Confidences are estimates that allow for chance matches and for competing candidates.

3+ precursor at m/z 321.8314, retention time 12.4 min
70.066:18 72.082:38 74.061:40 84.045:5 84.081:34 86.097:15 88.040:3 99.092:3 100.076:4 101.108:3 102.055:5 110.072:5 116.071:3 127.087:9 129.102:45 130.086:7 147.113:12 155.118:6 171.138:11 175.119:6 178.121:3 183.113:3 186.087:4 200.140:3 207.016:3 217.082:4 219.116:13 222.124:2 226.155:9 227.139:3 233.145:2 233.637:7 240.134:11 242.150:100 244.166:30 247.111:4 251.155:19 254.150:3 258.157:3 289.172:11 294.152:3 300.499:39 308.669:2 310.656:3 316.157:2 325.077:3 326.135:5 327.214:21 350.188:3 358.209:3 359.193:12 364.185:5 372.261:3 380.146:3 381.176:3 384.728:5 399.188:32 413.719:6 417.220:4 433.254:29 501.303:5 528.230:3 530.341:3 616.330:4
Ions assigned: immonium P 70.07, immonium V 72.08, y1++ 74.06, immonium E-H2O 84.05, immonium K-NH3 84.08, immonium D 88.04, immonium K 101.11, immonium E 102.06, y1-H2O 129.10, y1-NH3 130.09, y1 147.11, y3-NH3++ 178.12, b2-CH4SO 183.11, internal TD 217.08, a2 219.12, y2-H2O 226.16, y2-NH3 227.14, y4-H2O++ 242.15, y2 244.17, b2 247.11, y4++ 251.16, p-CH4SO+++ 300.50, y5++ 308.67, p-NH3+++ 316.16, y6-H2O++ 350.19, y6++ 359.19, y3 372.26, b4-CH4SO 399.19, y4 501.30, b5-CH4SO 528.23, y5 616.33
First choice: M[Oxidation]VTDEKPK - 0.99
Chemical formula: C40H70N10O15S
Intensity explained: 71%
Source protein: 26S proteasome non-ATPase regulatory subunit 1 (Rpn2, Q9V3P6)
Protein's organism: Drosophila melanogaster
Neutral mass: 962.472 Da

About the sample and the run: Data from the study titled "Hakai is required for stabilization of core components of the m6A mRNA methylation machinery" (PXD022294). Sample species: Drosophila melanogaster. Sample conditions: strain: S2R+; material: cells; genotype: control knockdown (lacZ dsRNA). Proteins were cut into peptides with trypsin. Instrument: Q Exactive Plus (fragmentation by HCD).